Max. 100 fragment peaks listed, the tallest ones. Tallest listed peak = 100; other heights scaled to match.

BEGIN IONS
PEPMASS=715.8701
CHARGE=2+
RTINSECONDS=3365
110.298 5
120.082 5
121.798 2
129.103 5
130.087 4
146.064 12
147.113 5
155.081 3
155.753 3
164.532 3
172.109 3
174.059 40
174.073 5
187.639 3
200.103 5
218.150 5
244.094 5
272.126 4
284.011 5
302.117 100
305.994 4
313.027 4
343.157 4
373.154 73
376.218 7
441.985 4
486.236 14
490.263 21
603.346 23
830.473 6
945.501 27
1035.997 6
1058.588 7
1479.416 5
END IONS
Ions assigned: y1 +K 147.113, y2 +A 218.150, y4 +SA 376.218, y5 +N 490.263, y6 +I 603.346, y8 +QV 830.473, y9 +D 945.501, y10 +I 1058.588, b1 +(+42.01)-M 174.059, b2 +Q 302.117, b3 +A 373.154, b4 +I 486.236, y1-H2O 129.103, y1-NH3 130.087, a1 146.064, int(QA-CO) 172.109, int(QA) 200.103, int(DQ) 244.094
Peptide matches: {"(+42.01)-MQAIDQVINSAAK": 0.99}
Molecular formula: C60H103N17O21S
Matched intensity: 85%
Precursor neutral mass: 1429.726 Da
Order not fixed by the main ion series: Q6-V7, S10-A11

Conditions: Species sampled: Homo sapiens. Fragmentation was carried out by HCD.